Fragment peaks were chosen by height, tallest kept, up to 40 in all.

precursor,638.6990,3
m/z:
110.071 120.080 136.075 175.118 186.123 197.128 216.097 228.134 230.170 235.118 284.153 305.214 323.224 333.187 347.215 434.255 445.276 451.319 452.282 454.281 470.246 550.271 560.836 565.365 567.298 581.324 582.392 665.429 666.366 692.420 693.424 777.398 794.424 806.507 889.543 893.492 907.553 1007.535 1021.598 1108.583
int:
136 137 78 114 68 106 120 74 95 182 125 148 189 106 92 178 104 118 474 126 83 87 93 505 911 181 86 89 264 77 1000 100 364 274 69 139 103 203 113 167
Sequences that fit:
1. (+304.21)-FLQITNVQVPHTGR | confident
Modified residues: a TMTpro tag on the N-terminus
Chemical formula: C80[13C]7H141N23[15N]2O23
Intensity explained: 81%
Bond coverage: 12 of 13
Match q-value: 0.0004
Protein: Hemicentin-1 (HMCN1, Q96RW7)
Precursor neutral mass: 1913.075 Da
Residues whose order the peaks leave open: T12-G13
Fragment annotation:
m/z 110.07: imm. H
m/z 120.08: imm. F
m/z 175.12: y1
m/z 197.13: internal-VP
m/z 216.10: internal-TN
m/z 228.13: internal-VQ
m/z 235.12: internal-PH
m/z 284.15: y5^2+
m/z 305.21: cleaved tag
m/z 333.19: y3
m/z 452.28: b1
m/z 470.25: y4
m/z 550.27: y5-NH3
m/z 565.37: b2
m/z 567.30: y5
m/z 665.43: a3
m/z 666.37: y6
m/z 693.42: b3
m/z 777.40: y7-NH3
m/z 794.42: y7
m/z 806.51: b4
m/z 889.54: b5-H2O
m/z 893.49: y8
m/z 907.55: b5
m/z 1007.54: y9
m/z 1021.60: b6
m/z 1108.58: y10

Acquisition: Sample: Homo sapiens. The protein sample was treated with trypsin for digestion. Tandem mass spectra were obtained on Orbitrap Exploris 480 by means of HCD fragmentation.